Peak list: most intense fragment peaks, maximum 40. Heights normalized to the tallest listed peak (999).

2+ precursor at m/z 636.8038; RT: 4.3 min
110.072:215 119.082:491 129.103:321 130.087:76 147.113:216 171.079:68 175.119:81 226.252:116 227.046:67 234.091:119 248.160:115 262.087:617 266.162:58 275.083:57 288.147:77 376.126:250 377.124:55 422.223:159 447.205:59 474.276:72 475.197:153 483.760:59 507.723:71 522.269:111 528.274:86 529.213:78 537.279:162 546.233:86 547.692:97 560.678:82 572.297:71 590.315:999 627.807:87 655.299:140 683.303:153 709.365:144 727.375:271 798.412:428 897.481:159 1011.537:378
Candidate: TC(cam)NVAHPASSTK (0.99)
PTMs: carbamidomethylation on C2
Elemental formula: C51H85N17O19S
Precursor error: +0.2 ppm
Bond coverage: 8 of 11
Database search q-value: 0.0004
Precursor neutral mass: 1271.593 Da
Peak annotations: 110.072 (Imm-H) | 129.103 (y1-H2O+) | 130.087 (y1-NH3+) | 147.113 (y1+) | 234.091 (a2+) | 248.160 (y2+) | 262.087 (b2+) | 275.083 (int(C(cam)N)) | 376.126 (b3+) | 422.223 (y4+) | 447.205 (a4+) | 475.197 (b4+) | 529.213 (b5-NH3+) | 546.233 (b5+) | 572.297 (y6-H2O+) | 590.315 (y6+) | 627.807 (parent-H2O++) | 655.299 (a6+) | 683.303 (b6+) | 709.365 (y7-H2O+) | 727.375 (y7+) | 798.412 (y8+) | 897.481 (y9+) | 1011.537 (y10+)

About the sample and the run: Enzyme used for proteolysis: trypsin. The peptides were measured on Orbitrap Exploris 480.